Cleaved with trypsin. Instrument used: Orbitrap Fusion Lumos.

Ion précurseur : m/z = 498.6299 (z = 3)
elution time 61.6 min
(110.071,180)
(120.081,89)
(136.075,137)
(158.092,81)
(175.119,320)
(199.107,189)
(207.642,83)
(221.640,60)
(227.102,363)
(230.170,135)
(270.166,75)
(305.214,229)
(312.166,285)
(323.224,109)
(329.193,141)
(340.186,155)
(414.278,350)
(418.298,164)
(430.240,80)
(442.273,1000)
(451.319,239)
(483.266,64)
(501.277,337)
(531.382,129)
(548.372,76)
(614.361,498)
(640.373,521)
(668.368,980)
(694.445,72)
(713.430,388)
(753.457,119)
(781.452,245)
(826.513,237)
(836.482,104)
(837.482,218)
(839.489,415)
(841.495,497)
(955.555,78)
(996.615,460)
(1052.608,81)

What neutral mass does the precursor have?
Subtract 1.00728 from the m/z and multiply the result by 3: 1492.868 Da.

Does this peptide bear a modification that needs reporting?
Yes, as follows: a TMTpro tag on the N-terminus.

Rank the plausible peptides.
(+304.21)-HPEIVIATPGR 0.99

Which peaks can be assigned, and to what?
175.12	y1
329.19	y3
430.24	y4
501.28	y5
614.36	y6
713.43	y7
826.51	y8
955.56	y9
1052.61	y10
442.27	b1
221.64	b1 2+
270.17	b2 2+
668.37	b3
781.45	b4
158.09	y1-NH3
312.17	y3-NH3
483.27	y5-H2O
414.28	a1
640.37	a3
753.46	a4
199.11	int. TP
227.10	int. PE
340.19	int. PEI
110.07	imm H
305.21	tag ion

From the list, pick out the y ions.
y1, y3, y4, y5, y6, y7, y8, y9 and y10.